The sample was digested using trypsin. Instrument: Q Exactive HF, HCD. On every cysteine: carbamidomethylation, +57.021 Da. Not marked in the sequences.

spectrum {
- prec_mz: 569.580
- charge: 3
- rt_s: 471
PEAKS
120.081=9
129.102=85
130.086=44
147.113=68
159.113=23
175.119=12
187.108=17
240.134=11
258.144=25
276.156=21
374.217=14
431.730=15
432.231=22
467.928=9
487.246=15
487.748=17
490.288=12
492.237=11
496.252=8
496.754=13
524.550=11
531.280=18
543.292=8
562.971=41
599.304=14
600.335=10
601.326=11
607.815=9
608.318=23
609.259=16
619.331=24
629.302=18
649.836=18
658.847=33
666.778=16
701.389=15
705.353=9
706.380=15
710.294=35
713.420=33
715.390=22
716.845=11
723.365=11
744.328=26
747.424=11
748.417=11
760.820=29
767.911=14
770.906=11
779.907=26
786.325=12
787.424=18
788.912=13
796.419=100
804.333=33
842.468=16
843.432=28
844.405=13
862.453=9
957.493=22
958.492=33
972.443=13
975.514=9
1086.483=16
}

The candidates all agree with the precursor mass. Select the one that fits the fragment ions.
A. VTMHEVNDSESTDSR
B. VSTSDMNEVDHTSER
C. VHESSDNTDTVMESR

Option: B; peptide: VSTSDMNEVDHTSER. Matched b and y ions: 2 for A, 12 for B and 2 for C.

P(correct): 99%
Matched peaks: 175.119 = y1 | 492.237 = y4 | 629.302 = y5 | 744.328 = y6 | 972.443 = y8 | 1086.483 = y9 | 609.259 = y10++ | 666.778 = y11++ | 710.294 = y12++ | 760.820 = y13++ | 804.333 = y14++ | 187.108 = b2 | 159.113 = a2